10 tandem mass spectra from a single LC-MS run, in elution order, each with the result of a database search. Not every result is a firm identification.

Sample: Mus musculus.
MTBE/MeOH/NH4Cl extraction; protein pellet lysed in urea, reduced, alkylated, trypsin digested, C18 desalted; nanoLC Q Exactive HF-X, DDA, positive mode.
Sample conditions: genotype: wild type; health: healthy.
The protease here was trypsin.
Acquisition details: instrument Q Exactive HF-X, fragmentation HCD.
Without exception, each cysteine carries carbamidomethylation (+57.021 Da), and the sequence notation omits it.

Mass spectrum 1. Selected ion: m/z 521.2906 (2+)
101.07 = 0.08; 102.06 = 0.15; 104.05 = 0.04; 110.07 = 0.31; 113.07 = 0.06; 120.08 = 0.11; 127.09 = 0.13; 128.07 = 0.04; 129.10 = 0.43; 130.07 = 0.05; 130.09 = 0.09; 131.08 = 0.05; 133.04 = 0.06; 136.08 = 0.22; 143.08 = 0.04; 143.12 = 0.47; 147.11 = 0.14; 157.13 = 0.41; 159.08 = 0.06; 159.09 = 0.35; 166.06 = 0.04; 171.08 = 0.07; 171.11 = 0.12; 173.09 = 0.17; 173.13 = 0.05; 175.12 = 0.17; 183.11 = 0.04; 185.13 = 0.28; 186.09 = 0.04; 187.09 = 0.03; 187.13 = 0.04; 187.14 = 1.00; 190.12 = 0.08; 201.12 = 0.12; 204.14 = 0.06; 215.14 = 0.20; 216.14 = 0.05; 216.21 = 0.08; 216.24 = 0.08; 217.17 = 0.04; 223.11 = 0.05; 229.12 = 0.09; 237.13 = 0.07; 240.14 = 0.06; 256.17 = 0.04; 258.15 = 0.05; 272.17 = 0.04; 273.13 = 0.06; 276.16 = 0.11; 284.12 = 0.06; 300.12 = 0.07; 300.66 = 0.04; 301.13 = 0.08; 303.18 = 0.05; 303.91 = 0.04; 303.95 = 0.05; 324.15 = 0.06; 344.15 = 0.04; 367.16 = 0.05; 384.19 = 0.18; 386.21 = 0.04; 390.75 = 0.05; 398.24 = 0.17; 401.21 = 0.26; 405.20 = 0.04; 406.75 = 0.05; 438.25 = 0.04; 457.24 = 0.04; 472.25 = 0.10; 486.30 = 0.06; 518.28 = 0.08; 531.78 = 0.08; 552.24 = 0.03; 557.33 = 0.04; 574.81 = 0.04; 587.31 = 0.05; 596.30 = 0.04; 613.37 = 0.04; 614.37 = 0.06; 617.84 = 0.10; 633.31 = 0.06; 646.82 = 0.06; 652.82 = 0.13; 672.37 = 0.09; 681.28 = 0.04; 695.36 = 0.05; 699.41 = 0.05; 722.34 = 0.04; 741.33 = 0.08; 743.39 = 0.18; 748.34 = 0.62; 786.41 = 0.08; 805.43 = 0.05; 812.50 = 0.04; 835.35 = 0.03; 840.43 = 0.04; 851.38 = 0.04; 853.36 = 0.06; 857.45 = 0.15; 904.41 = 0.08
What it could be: no reliable match

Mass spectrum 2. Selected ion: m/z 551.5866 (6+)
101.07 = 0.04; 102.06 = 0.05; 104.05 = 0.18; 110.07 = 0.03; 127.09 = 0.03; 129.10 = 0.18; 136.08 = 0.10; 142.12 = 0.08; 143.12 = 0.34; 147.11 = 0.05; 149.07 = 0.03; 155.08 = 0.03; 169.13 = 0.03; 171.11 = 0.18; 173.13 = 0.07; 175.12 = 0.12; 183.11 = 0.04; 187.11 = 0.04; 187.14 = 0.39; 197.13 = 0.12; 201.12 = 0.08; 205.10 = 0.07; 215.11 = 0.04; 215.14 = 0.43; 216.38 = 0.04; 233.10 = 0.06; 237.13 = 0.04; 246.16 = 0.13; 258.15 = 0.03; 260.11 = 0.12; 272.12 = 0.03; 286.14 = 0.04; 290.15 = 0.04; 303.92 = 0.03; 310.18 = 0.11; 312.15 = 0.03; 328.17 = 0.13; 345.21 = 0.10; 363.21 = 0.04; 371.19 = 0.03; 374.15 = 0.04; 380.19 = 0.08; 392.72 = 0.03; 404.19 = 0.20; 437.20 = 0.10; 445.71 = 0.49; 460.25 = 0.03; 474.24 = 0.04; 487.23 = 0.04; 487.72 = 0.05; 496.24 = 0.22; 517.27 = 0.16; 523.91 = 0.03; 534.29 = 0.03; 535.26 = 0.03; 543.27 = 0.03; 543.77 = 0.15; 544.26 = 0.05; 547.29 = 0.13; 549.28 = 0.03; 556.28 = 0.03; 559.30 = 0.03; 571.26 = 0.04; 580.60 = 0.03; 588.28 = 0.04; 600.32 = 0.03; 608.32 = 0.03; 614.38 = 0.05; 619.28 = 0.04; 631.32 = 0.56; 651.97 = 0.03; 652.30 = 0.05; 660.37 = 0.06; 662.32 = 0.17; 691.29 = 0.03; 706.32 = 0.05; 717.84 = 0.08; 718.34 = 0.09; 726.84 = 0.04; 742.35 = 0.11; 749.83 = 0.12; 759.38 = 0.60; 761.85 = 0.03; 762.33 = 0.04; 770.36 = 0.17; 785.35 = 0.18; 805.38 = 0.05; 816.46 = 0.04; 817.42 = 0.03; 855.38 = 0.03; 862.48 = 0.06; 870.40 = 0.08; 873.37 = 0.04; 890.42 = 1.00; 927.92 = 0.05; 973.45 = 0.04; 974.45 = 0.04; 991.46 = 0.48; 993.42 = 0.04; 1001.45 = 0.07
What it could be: no peptide assigned

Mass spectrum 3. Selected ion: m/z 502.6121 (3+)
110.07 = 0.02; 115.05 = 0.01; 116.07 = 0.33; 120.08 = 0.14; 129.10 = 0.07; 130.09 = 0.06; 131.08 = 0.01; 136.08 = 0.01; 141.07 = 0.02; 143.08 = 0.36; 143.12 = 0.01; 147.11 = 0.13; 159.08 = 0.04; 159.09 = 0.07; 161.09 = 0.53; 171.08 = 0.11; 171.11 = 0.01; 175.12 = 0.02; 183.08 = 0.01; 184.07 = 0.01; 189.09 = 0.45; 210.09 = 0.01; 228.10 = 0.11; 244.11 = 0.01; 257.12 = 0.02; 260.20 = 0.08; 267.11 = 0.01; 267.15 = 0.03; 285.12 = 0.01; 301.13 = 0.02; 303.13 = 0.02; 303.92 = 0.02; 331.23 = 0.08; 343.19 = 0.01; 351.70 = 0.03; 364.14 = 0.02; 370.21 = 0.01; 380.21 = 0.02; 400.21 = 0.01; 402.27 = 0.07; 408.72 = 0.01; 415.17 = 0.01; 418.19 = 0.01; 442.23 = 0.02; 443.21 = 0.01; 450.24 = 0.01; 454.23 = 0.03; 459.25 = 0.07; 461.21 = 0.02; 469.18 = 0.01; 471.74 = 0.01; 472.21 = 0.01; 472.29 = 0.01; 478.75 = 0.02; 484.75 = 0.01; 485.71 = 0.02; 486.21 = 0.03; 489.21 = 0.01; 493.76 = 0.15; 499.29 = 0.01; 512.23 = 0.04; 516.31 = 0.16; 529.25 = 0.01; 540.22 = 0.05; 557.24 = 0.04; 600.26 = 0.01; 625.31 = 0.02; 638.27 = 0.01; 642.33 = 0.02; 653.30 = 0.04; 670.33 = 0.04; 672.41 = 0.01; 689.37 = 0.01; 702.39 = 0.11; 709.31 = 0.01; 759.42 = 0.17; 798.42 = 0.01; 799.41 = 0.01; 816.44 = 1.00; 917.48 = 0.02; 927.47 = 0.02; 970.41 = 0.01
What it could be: not identified
Seems to contain ions of: STGGWNAALK, 2+, precursor 502.76. Ions: y1 147.11, b2 189.09, y2 260.20, b4 303.13, y3 331.23, y4 402.27, b5 489.21, y5 516.31, y6 702.39, y7 759.42, y8 816.44, y9 917.48

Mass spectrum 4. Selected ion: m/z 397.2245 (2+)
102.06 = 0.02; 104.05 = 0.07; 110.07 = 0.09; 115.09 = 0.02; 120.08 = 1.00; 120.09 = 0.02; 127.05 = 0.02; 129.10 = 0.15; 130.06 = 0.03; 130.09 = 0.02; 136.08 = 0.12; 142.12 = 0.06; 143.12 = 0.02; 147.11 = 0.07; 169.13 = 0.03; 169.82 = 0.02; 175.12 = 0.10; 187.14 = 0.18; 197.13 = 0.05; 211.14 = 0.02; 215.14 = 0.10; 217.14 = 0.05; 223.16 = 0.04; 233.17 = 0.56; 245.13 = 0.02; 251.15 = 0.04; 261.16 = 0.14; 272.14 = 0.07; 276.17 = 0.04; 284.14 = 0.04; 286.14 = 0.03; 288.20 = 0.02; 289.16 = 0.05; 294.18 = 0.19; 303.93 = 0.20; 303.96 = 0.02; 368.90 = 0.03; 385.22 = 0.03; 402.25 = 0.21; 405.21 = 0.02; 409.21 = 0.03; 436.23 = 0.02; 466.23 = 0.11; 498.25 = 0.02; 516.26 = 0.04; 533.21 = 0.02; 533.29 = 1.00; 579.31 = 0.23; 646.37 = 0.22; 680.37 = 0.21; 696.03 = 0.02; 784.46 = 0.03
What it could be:
1. ITLGDFK, 0.90
Mods: none
Formula: C37H60N8O11
Calculated mass: 792.4382 Da
Backbone bonds with an ion: 6 of 6
Peak assignments:
147.11  y1
294.18  y2
409.21  y3
466.23  y4
579.31  y5
680.37  y6
215.14  b2
129.10  y1-H2O
130.09  y1-NH3
276.17  y2-H2O
197.13  b2-H2O
187.14  a2
286.14  internal LGD
120.08  imm F

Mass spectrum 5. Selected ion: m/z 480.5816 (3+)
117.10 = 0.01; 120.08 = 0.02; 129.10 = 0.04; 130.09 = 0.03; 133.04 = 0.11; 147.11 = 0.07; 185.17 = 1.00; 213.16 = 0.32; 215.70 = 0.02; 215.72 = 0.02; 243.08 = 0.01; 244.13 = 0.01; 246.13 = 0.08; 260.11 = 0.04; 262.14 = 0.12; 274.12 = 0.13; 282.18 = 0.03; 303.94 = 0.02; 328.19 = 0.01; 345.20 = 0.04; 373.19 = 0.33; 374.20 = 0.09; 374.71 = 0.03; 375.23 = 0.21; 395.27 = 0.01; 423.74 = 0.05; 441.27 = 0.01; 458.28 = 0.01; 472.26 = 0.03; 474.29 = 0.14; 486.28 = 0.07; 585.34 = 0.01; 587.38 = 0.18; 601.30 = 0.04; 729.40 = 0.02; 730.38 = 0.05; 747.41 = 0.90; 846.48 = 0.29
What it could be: unidentified
Seems to contain ions of: IVCLVLDK, 2+, precursor 480.28. Ions: y1 147.11, b2 213.16, y2 262.14, b3 373.19, y3 375.23, y4 474.29, b4 486.28, b5 585.34, y5 587.38, y6 747.41, y7 846.48

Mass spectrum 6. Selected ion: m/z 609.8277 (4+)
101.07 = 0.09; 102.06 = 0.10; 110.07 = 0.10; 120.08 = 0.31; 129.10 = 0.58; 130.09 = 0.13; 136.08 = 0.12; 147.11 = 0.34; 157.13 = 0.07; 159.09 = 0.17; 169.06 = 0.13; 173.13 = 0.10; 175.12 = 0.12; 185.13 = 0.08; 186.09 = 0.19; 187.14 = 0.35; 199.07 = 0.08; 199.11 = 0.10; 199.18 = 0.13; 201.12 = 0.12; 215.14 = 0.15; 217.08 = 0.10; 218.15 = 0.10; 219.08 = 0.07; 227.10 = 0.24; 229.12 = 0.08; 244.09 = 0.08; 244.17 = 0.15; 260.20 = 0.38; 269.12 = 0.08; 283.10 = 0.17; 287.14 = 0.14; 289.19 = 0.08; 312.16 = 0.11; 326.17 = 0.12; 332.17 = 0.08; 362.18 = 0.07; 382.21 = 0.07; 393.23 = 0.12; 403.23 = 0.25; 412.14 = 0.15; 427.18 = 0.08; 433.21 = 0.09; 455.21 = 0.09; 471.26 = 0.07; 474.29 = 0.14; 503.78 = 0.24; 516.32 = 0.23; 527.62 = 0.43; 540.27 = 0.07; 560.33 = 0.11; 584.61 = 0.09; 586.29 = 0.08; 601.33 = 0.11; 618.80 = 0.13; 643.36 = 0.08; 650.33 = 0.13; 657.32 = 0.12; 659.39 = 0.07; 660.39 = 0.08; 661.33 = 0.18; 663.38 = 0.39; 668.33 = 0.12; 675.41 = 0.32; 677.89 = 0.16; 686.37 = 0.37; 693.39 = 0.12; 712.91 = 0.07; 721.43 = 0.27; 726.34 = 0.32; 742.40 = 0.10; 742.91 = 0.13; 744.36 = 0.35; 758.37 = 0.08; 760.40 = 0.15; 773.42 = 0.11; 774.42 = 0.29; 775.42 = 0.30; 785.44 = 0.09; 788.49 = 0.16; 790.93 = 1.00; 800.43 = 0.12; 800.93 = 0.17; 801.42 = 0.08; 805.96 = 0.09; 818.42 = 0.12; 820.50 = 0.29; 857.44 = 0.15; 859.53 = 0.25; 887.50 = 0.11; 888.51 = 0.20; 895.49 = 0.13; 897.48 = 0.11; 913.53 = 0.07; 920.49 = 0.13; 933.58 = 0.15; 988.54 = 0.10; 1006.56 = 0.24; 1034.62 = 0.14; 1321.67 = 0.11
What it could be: no peptide assigned

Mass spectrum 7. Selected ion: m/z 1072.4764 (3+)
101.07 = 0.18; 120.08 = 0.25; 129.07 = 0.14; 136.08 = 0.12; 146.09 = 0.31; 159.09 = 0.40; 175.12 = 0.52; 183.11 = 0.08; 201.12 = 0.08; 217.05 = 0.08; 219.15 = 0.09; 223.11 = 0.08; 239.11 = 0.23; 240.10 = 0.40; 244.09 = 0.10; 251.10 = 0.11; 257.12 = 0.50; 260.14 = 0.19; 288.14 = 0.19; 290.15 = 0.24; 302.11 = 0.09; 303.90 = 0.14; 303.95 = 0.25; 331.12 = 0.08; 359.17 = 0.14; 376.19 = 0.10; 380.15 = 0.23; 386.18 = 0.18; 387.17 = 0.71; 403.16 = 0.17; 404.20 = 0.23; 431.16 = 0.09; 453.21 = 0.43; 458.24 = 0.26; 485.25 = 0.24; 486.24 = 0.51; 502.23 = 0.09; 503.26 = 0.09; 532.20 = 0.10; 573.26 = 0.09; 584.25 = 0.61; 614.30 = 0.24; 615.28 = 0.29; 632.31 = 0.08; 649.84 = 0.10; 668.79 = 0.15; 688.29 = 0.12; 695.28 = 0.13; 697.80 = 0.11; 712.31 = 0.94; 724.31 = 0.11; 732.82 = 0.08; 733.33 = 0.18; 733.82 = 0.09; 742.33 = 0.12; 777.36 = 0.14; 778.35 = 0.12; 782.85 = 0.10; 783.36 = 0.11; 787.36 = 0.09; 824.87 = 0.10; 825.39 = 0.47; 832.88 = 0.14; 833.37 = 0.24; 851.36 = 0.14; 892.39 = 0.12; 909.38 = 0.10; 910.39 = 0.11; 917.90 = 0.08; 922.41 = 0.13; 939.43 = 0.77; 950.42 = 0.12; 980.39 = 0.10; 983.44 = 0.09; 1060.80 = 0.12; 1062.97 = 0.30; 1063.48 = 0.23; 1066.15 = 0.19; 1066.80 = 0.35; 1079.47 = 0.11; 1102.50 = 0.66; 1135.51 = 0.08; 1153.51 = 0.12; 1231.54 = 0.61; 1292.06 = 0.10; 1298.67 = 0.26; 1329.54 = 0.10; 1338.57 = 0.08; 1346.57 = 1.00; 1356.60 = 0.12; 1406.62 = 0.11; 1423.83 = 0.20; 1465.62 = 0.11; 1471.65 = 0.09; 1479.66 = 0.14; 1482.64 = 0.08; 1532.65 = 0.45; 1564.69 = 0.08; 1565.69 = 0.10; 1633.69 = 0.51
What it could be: unassigned

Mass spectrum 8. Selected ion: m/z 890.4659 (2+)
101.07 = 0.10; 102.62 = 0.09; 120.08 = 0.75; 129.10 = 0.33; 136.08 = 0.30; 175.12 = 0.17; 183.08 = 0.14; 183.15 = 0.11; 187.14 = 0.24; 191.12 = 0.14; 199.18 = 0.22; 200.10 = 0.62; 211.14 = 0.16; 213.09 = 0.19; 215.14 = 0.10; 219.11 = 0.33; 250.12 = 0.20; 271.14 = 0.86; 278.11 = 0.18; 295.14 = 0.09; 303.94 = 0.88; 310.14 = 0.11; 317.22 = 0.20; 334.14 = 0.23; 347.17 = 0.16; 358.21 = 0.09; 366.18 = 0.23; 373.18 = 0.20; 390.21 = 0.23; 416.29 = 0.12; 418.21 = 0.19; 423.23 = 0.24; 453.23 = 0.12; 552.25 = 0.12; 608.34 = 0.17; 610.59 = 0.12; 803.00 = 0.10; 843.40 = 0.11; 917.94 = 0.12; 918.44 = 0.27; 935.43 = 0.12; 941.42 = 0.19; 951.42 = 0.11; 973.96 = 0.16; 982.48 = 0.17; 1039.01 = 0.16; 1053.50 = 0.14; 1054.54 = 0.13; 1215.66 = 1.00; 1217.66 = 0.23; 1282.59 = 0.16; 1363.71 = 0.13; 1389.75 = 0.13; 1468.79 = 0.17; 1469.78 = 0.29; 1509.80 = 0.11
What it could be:
1. AQAFFPNMVNMLVLGK, 0.85
Mods: none
Formula: C82H130N20O20S2
Calculated mass: 1778.9212 Da
Backbone bonds with an ion: 6 of 15
Peak assignments:
317.22  y3
416.29  y4
1215.66  y11
608.34  y11²⁺
1509.80  y13
200.10  b2
271.14  b3
418.21  b4
129.10  y1-H2O
183.08  b2-NH3
390.21  a4
347.17  internal QAF
366.18  internal AFF
101.07  imm Q
120.08  imm F

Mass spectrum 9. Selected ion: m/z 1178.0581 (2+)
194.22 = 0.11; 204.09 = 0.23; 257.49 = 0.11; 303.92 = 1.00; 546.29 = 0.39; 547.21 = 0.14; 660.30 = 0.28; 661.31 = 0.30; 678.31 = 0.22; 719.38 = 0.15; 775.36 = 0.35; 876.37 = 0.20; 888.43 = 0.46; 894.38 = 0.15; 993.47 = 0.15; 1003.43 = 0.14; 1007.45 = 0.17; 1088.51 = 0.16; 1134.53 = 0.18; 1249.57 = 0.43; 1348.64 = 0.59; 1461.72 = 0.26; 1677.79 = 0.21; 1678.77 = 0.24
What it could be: not identified

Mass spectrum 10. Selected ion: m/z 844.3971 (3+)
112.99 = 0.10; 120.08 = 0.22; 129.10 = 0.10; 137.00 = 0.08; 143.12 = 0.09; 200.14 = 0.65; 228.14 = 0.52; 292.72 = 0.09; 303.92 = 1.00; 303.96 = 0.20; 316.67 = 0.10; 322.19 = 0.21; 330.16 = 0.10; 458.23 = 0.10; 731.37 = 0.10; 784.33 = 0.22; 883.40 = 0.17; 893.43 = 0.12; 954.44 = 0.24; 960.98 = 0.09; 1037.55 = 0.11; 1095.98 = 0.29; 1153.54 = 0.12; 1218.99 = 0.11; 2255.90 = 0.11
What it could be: unassigned